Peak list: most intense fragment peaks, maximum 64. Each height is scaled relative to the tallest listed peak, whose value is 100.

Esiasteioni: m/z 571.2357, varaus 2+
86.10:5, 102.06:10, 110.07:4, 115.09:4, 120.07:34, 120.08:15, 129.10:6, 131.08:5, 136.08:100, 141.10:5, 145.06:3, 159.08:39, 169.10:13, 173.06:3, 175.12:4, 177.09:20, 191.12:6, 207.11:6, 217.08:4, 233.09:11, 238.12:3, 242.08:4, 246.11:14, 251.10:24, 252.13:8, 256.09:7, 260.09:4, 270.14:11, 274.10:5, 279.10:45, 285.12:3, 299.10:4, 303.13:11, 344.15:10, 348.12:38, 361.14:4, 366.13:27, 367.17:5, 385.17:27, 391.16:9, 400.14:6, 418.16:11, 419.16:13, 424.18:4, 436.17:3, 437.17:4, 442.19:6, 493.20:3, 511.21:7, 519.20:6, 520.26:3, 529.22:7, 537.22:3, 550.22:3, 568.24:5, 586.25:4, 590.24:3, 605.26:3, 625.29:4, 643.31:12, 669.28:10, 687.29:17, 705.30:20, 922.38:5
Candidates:
1) YDSAPATDGSGT (confidence 0.99)
Modified residues: none
Theoretical neutral mass: 1140.4571 Da
Matched intensity: 77%
Protein match: Streptavidin (P22629)
Residues: 84-95
What each peak is: 102.06 y1-H2O, 120.07 y1, 136.08 immonium Y, 141.10 internal AP-CO, 145.06 internal GS, 159.08 y2-H2O, 169.10 internal AP, 173.06 internal DG, 177.09 y2, 217.08 internal TD, 242.08 internal DGS-H2O, 246.11 y3-H2O, 251.10 a2, 252.13 internal PAT-H2O, 256.09 internal DSA-H2O, 260.09 internal DGS, 270.14 internal PAT, 274.10 internal DSA, 279.10 b2, 303.13 y4-H2O, 348.12 b3-H2O, 361.14 internal TDGS, 366.13 b3, 385.17 internal PATD, 418.16 y5-H2O, 419.16 b4-H2O, 436.17 y5, 437.17 b4, 442.19 internal PATDG, 519.20 y6-H2O, 529.22 internal PATDGS, 537.22 y6, 590.24 y7-H2O, 605.26 b6, 687.29 y8-H2O, 705.30 y8

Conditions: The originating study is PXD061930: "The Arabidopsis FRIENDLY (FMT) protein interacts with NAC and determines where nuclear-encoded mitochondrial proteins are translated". The sample was obtained from Arabidopsis thaliana. The sample: material: seedlings; time: 8 days growth, 6 h biotin labelling; medium: liquid medium; extract: streptavidin-purified biotinylated proteins, on-bead trypsin digest. Proteins were proteolysed with trypsin. Instrument for these spectra: Q Exactive Plus.